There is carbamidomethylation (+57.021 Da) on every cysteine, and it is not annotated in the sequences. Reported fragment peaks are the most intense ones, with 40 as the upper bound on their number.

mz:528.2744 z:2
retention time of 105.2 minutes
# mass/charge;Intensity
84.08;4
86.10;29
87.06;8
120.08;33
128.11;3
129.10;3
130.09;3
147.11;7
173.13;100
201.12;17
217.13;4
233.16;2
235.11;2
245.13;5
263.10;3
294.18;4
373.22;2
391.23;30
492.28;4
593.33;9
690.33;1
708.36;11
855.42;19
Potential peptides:
1) SLFDTTPFK: 99%
Chemical formula: C50H74N10O15
Explained intensity: 96%
Cleavages seen: 7 of 8
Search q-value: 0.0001
Stretches of unproven order: S1-L2
Fragment ions: 173.13 a2, 120.08 immonium F, 391.23 y3, 86.10 immonium L/I, 855.42 y7, 201.12 b2, 708.36 y6, 593.33 y5, 147.11 y1, 245.13 internal-PF, 217.13 internal-PF-CO, 294.18 y2, 492.28 y4, 84.08 immonium K-NH3, 263.10 internal-FD, 129.10 y1-H2O, 130.09 y1-NH3, 235.11 internal-FD-CO, 373.22 y3-H2O

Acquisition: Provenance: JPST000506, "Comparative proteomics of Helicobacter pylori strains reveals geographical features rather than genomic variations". The sample: organism: Helicobacter pylori. The peptides come from proteins digested with trypsin.